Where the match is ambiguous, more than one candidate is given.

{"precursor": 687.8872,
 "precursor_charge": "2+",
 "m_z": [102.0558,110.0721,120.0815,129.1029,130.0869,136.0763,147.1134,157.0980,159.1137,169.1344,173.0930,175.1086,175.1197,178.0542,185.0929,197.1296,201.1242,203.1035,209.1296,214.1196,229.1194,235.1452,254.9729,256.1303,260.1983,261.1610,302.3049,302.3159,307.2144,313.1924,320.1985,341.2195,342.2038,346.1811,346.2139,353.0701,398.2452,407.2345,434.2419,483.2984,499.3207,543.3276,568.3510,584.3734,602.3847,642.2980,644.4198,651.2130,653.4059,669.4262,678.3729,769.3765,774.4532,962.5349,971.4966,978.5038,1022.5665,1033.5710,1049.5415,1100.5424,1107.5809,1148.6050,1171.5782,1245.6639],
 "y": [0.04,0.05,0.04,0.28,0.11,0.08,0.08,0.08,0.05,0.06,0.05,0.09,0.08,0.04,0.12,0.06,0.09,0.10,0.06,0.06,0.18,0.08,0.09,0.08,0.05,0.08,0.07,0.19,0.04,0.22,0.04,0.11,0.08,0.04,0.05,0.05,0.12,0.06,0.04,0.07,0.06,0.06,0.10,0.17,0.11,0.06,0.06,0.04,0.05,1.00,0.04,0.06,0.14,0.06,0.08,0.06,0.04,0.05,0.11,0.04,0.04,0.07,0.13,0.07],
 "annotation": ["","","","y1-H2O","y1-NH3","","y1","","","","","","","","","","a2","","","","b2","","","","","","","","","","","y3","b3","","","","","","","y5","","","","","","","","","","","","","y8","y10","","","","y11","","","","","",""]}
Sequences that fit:
1. DLLASTPPPAAPPK: 99%
Mods: none | Formula: C63H103N15O19 | Mass error: +3.2 ppm | Cleavages seen: 7 of 13 | Taxon: Bos taurus | Neutral mass: 1373.760 Da | Residues whose order the peaks leave open: D1-L2, S5-T6

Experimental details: Sample origin: Bos taurus. Experimental condition: material: in vitro matured oocytes (pool of 200). Protease: trypsin. The experiment used Q Exactive as its mass spectrometer.